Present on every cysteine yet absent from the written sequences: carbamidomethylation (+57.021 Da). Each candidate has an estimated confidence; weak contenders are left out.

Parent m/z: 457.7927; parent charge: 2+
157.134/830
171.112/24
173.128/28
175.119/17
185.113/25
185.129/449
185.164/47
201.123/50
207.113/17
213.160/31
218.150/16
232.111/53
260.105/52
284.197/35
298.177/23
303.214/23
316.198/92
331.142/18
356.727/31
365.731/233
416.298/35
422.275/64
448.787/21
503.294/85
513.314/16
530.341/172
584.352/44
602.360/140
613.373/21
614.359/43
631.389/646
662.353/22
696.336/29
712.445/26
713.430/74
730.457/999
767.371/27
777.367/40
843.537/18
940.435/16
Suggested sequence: AIVTNLRK [near certain, 99%]
Formula: C40H75N13O11 | Theoretical neutral mass: 913.5709 Da | Mass error: -0.1 ppm | Explained intensity: 86%
Ions assigned:
157.134/830 = a2
171.112/24 = unknown
173.128/28 = internal VT-CO
175.119/17 = unknown
185.113/25 = unknown
185.129/449 = b2
185.164/47 = internal IV-CO
201.123/50 = internal VT
207.113/17 = unknown
213.160/31 = internal IV
218.150/16 = unknown
232.111/53 = unknown
260.105/52 = unknown
284.197/35 = b3
298.177/23 = unknown
303.214/23 = y2
316.198/92 = y5++
331.142/18 = unknown
356.727/31 = y6-H2O++
365.731/233 = y6++
416.298/35 = y3
422.275/64 = y7++
448.787/21 = p-H2O++
503.294/85 = unknown
513.314/16 = y4-NH3
530.341/172 = y4
584.352/44 = unknown
602.360/140 = unknown
613.373/21 = y5-H2O
614.359/43 = y5-NH3
631.389/646 = y5
662.353/22 = unknown
696.336/29 = unknown
712.445/26 = y6-H2O
713.430/74 = y6-NH3
730.457/999 = y6
767.371/27 = unknown
777.367/40 = unknown
843.537/18 = y7
940.435/16 = unknown

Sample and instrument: The biological material was derived from Aquifex aeolicus. Sample conditions: strain: VF5; material: cells; medium: SME mineral medium with H2/CO2 and thiosulfate; time: late exponential phase; extract: soluble fraction. Proteolysis was carried out with trypsin. The measurements used Q Exactive as the mass spectrometer and HCD for fragmentation.